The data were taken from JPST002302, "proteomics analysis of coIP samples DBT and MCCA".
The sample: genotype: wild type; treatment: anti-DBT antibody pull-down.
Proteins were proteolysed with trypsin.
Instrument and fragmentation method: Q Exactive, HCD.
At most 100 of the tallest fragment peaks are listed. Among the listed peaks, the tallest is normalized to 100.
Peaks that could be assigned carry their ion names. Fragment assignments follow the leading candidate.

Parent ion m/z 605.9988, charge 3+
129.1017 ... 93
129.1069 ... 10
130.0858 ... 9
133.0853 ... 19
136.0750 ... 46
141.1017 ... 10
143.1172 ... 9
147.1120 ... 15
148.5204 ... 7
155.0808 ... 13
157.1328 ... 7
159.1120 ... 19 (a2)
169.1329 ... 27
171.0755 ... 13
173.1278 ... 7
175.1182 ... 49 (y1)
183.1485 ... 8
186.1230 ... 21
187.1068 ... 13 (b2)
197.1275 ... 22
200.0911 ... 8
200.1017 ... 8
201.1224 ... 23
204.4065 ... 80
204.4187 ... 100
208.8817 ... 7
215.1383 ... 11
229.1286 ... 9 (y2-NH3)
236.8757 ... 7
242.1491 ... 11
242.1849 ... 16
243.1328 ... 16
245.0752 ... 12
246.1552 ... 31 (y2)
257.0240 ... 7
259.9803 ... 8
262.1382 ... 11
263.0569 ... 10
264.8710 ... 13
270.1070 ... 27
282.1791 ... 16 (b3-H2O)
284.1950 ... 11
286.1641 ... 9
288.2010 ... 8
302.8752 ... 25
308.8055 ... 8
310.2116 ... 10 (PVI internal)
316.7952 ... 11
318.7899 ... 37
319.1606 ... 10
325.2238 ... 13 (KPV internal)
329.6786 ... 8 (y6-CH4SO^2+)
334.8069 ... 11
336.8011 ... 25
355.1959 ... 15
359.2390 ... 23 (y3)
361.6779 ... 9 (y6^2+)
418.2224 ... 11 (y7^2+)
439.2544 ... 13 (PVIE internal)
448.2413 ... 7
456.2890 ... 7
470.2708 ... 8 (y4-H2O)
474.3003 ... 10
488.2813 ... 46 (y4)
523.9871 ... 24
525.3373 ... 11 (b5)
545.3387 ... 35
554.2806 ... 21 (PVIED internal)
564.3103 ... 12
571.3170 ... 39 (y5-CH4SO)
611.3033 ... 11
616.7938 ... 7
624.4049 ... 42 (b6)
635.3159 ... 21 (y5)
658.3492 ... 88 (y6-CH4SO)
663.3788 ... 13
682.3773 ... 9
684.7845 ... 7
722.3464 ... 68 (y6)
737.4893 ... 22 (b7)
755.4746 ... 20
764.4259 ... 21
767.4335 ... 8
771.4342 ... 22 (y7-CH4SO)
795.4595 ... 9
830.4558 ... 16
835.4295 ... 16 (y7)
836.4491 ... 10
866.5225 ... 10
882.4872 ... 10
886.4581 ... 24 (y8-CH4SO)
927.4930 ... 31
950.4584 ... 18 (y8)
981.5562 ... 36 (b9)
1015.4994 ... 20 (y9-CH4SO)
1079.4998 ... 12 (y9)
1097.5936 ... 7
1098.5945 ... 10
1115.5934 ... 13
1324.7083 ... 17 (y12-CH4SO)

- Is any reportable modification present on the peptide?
  Affirmative: oxidation on M12.

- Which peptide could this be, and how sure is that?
  VSLKPVIEDLSM[Oxidation]ELAR
Assignment confidence: 99%

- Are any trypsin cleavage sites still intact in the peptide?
  Zero missed sites.

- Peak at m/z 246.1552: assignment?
  The peak at m/z 246.1552 comes from y2, that is, the last 2 residues (AR), charge 1+.

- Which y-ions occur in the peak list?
  y1, y2, y3, y4, y5, y6, y7, y8 and y9.

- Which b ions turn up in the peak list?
  b2, b5, b6, b7 and b9.